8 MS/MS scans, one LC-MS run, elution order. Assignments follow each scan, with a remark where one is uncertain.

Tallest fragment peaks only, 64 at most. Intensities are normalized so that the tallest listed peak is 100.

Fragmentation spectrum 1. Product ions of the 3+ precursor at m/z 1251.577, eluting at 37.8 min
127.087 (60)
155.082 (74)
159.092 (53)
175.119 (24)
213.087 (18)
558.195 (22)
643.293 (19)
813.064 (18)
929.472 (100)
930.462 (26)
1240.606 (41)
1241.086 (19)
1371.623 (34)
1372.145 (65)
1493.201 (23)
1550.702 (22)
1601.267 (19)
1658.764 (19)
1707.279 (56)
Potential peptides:
1. GPWPDTDELPEADRPFPNWYEPVDTPNEIAER: weak
Fragment assignments:
127.087 (60) "a2"
155.082 (74) "b2"
159.092 (53) "immonium W"
175.119 (24) "y1"
213.087 (18) "int. PD"
558.195 (22) "n/a"
643.293 (19) "n/a"
813.064 (18) "n/a"
929.472 (100) "y8"
930.462 (26) "n/a"
1240.606 (41) "y11"
1241.086 (19) "n/a"
1371.623 (34) "y23 2+"
1372.145 (65) "n/a"
1493.201 (23) "n/a"
1550.702 (22) "n/a"
1601.267 (19) "n/a"
1658.764 (19) "b15-H2O"
1707.279 (56) "n/a"

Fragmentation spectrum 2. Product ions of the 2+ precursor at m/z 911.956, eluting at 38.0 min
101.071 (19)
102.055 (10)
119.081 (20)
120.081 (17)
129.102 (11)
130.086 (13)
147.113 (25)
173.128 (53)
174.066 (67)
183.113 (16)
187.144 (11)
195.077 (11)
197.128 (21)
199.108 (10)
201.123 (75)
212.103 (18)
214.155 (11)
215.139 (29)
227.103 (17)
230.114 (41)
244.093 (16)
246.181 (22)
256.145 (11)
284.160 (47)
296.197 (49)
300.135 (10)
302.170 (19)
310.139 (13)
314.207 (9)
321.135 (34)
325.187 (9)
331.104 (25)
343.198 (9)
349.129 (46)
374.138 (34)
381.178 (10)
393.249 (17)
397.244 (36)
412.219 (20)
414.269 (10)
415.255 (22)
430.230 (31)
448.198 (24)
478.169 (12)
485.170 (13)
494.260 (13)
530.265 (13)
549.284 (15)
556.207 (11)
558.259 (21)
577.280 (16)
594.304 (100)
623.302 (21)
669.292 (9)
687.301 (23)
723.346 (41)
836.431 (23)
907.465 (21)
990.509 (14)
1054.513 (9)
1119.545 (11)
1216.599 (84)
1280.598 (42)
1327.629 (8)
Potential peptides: not identified

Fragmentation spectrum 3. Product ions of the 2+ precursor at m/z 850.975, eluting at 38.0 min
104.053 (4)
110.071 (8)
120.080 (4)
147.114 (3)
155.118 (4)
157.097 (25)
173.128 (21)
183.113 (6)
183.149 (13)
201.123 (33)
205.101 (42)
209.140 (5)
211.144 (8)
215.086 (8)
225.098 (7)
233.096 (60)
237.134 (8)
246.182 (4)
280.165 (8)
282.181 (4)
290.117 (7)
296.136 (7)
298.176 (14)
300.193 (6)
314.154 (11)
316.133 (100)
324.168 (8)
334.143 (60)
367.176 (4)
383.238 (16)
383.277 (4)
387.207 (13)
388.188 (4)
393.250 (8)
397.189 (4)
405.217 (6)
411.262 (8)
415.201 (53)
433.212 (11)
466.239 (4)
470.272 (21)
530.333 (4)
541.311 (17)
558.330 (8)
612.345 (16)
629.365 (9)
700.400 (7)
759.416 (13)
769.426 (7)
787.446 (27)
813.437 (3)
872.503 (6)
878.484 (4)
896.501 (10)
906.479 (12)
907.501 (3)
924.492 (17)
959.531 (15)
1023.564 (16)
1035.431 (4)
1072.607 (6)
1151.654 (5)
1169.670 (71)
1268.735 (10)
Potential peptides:
1. TMTVVPLSLFAASHVK: very strong
Fragment assignments:
104.053 (4) "immonium M"
110.071 (8) "immonium H"
120.080 (4) "immonium F"
147.114 (3) "y1"
155.118 (4) "n/a"
157.097 (25) "n/a"
173.128 (21) "int. TV-CO"
183.113 (6) "int. TV-H2O"
183.149 (13) "int. PL-CO"
201.123 (33) "int. TV"
205.101 (42) "a2"
209.140 (5) "int. HV-CO"
211.144 (8) "int. PL"
215.086 (8) "b2-H2O"
225.098 (7) "int. SH"
233.096 (60) "b2"
237.134 (8) "int. HV"
246.182 (4) "y2"
280.165 (8) "int. PLS-H2O"
282.181 (4) "int. TVV-H2O"
290.117 (7) "n/a"
296.136 (7) "int. ASH"
298.176 (14) "int. PLS"
300.193 (6) "int. TVV"
314.154 (11) "n/a"
316.133 (100) "b3-H2O"
324.168 (8) "int. SHV"
334.143 (60) "b3"
367.176 (4) "int. AASH"
383.238 (16) "y3"
383.277 (4) "n/a"
387.207 (13) "n/a"
388.188 (4) "n/a"
393.250 (8) "n/a"
397.189 (4) "n/a"
405.217 (6) "a4"
411.262 (8) "int. PLSL"
415.201 (53) "b4-H2O"
433.212 (11) "b4"
466.239 (4) "n/a"
470.272 (21) "y4"
530.333 (4) "n/a"
541.311 (17) "y5"
558.330 (8) "int. PLSLF"
612.345 (16) "y6"
629.365 (9) "int. PLSLFA"
700.400 (7) "n/a"
759.416 (13) "y7"
769.426 (7) "n/a"
787.446 (27) "n/a"
813.437 (3) "n/a"
872.503 (6) "y8"
878.484 (4) "n/a"
896.501 (10) "n/a"
906.479 (12) "n/a"
907.501 (3) "n/a"
924.492 (17) "n/a"
959.531 (15) "y9"
1023.564 (16) "n/a"
1035.431 (4) "n/a"
1072.607 (6) "y10"
1151.654 (5) "y11-H2O"
1169.670 (71) "y11"
1268.735 (10) "y12"

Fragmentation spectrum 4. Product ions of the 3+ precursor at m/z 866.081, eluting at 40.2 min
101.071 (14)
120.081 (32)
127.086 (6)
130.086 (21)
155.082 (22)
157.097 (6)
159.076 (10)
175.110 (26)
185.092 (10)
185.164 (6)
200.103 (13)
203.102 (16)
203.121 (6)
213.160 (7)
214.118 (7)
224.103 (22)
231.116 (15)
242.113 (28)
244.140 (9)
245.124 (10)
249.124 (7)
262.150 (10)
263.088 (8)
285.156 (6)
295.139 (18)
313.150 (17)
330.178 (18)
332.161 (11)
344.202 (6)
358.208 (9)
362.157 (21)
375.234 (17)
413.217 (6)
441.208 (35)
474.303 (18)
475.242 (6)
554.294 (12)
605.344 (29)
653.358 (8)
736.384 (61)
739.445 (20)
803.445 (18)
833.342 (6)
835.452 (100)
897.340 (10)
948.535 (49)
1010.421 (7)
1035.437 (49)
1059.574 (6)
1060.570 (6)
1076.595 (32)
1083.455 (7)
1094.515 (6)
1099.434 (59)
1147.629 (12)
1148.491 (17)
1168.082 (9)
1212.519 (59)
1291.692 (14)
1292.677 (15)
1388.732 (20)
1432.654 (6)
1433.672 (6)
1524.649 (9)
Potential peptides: no confident match

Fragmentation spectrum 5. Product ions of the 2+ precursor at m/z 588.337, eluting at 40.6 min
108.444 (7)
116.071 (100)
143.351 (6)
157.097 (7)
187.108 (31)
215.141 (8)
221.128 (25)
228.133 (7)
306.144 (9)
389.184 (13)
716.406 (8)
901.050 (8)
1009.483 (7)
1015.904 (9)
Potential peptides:
1. TFGTLLTVGVAP: strong
Fragment assignments:
108.444 (7) "n/a"
116.071 (100) "y1"
143.351 (6) "n/a"
157.097 (7) "int. VG"
187.108 (31) "y2"
215.141 (8) "int. TL"
221.128 (25) "a2"
228.133 (7) "int. GVA"
306.144 (9) "b3"
389.184 (13) "b4-H2O"
716.406 (8) "b7-H2O"
901.050 (8) "n/a"
1009.483 (7) "n/a"
1015.904 (9) "n/a"

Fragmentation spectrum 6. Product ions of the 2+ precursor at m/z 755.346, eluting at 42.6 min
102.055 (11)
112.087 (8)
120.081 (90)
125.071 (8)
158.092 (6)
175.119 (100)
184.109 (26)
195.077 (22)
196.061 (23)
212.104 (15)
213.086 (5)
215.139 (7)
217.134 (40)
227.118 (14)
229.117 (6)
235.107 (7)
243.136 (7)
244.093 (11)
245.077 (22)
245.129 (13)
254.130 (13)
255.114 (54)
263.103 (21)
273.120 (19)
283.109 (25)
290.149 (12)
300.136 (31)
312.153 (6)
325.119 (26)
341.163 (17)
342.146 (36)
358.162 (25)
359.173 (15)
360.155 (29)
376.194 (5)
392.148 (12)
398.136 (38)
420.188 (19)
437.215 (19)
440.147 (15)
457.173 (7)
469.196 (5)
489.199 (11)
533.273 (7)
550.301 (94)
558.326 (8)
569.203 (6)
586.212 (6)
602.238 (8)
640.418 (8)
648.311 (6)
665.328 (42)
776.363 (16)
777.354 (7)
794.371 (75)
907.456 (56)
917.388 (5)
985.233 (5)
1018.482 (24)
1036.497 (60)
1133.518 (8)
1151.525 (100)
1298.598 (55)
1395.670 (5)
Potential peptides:
1. NPFDEIEDLFDR: very strong
Fragment assignments:
102.055 (11) "immonium E"
112.087 (8) "immonium R-NH3"
120.081 (90) "immonium F"
125.071 (8) "n/a"
158.092 (6) "y1-NH3"
175.119 (100) "y1"
184.109 (26) "a2"
195.077 (22) "b2-NH3"
196.061 (23) "n/a"
212.104 (15) "b2"
213.086 (5) "n/a"
215.139 (7) "int. EI-CO"
217.134 (40) "int. PF-CO"
227.118 (14) "n/a"
229.117 (6) "int. DL"
235.107 (7) "int. FD-CO"
243.136 (7) "int. EI"
244.093 (11) "n/a"
245.077 (22) "int. DE"
245.129 (13) "int. PF"
254.130 (13) "n/a"
255.114 (54) "n/a"
263.103 (21) "int. FD"
273.120 (19) "y2-NH3"
283.109 (25) "n/a"
290.149 (12) "y2"
300.136 (31) "n/a"
312.153 (6) "n/a"
325.119 (26) "n/a"
341.163 (17) "b3-H2O"
342.146 (36) "b3-NH3"
358.162 (25) "int. DEI"
359.173 (15) "b3"
360.155 (29) "int. PFD"
376.194 (5) "n/a"
392.148 (12) "int. FDE"
398.136 (38) "n/a"
420.188 (19) "y3-NH3"
437.215 (19) "y3"
440.147 (15) "n/a"
457.173 (7) "b4-NH3"
469.196 (5) "n/a"
489.199 (11) "int. PFDE"
533.273 (7) "y4-NH3"
550.301 (94) "y4"
558.326 (8) "n/a"
569.203 (6) "n/a"
586.212 (6) "b5-NH3"
602.238 (8) "n/a"
640.418 (8) "n/a"
648.311 (6) "n/a"
665.328 (42) "y5"
776.363 (16) "y6-H2O"
777.354 (7) "n/a"
794.371 (75) "y6"
907.456 (56) "y7"
917.388 (5) "n/a"
985.233 (5) "n/a"
1018.482 (24) "y8-H2O"
1036.497 (60) "y8"
1133.518 (8) "y9-H2O"
1151.525 (100) "y9"
1298.598 (55) "y10"
1395.670 (5) "n/a"

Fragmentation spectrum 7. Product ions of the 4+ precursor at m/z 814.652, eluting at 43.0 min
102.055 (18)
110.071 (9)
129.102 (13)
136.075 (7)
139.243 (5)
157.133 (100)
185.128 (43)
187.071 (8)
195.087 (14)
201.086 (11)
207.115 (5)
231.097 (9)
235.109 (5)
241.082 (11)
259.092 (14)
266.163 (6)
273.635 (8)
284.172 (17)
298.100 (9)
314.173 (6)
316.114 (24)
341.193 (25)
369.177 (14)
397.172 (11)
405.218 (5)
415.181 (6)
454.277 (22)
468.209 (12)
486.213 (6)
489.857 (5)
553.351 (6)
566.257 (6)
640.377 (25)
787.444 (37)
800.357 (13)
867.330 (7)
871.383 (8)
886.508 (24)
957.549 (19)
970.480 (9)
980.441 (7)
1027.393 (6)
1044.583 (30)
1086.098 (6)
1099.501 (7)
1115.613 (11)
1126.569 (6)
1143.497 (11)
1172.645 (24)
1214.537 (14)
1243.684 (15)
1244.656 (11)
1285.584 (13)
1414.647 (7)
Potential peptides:
1. AIEEGVAYLDAHEAVEDAEAGASAVFSVLGHK: strong
Fragment assignments:
102.055 (18) "immonium E"
110.071 (9) "immonium H"
129.102 (13) "y1-H2O"
136.075 (7) "immonium Y"
139.243 (5) "n/a"
157.133 (100) "a2"
185.128 (43) "b2"
187.071 (8) "int. EG"
195.087 (14) "int. GH"
201.086 (11) "int. EA"
207.115 (5) "int. AY-CO"
231.097 (9) "int. EE-CO"
235.109 (5) "int. AY"
241.082 (11) "int. EE-H2O"
259.092 (14) "int. EE"
266.163 (6) "y2-H2O"
273.635 (8) "n/a"
284.172 (17) "y2"
298.100 (9) "n/a"
314.173 (6) "b3"
316.114 (24) "int. EEG"
341.193 (25) "y3"
369.177 (14) "n/a"
397.172 (11) "n/a"
405.218 (5) "n/a"
415.181 (6) "int. EEGV"
454.277 (22) "y4"
468.209 (12) "n/a"
486.213 (6) "n/a"
489.857 (5) "n/a"
553.351 (6) "y5"
566.257 (6) "n/a"
640.377 (25) "y6"
787.444 (37) "y7"
800.357 (13) "n/a"
867.330 (7) "n/a"
871.383 (8) "n/a"
886.508 (24) "y8"
957.549 (19) "y9"
970.480 (9) "n/a"
980.441 (7) "n/a"
1027.393 (6) "n/a"
1044.583 (30) "y10"
1086.098 (6) "n/a"
1099.501 (7) "n/a"
1115.613 (11) "y11"
1126.569 (6) "n/a"
1143.497 (11) "n/a"
1172.645 (24) "y12"
1214.537 (14) "n/a"
1243.684 (15) "y13"
1244.656 (11) "n/a"
1285.584 (13) "n/a"
1414.647 (7) "n/a"

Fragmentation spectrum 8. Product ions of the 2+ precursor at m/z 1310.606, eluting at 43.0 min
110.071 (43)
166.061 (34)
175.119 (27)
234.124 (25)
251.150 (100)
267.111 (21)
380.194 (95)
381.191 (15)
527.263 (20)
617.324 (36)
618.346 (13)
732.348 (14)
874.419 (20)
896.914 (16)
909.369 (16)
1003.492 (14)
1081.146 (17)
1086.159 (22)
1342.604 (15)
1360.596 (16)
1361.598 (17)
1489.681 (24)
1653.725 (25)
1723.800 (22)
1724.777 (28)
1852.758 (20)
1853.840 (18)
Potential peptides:
1. IHEFLQEAYEEVEEAADEIAER: strong
Fragment assignments:
110.071 (43) "immonium H"
166.061 (34) "n/a"
175.119 (27) "y1"
234.124 (25) "n/a"
251.150 (100) "b2"
267.111 (21) "int. HE"
380.194 (95) "b3"
381.191 (15) "n/a"
527.263 (20) "b4"
617.324 (36) "y5"
618.346 (13) "n/a"
732.348 (14) "y6"
874.419 (20) "y8"
896.914 (16) "n/a"
909.369 (16) "n/a"
1003.492 (14) "n/a"
1081.146 (17) "n/a"
1086.159 (22) "n/a"
1342.604 (15) "y12-H2O"
1360.596 (16) "n/a"
1361.598 (17) "n/a"
1489.681 (24) "y13"
1653.725 (25) "n/a"
1723.800 (22) "n/a"
1724.777 (28) "n/a"
1852.758 (20) "n/a"
1853.840 (18) "n/a"

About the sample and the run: The sample under study is from Haloferax volcanii. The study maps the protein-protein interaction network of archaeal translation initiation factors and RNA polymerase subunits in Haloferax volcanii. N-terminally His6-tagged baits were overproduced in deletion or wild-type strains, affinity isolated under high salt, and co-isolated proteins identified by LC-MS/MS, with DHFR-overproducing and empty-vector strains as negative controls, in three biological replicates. Nickel-chelating Sepharose affinity eluates dialyzed, trypsin digested, C18 desalted; nanoLC on 50 cm C18 column, Orbitrap Velos Pro, data-dependent CID or HCD MS/MS; Proteome Discoverer SEQUEST search. Sample conditions: material: cytoplasmic extract, nickel affinity eluate; extract: His6-tag co-affinity isolation, tryptic digest. The enzyme used for digestion was trypsin. Instrument: LTQ Orbitrap Velos (fragmentation by HCD).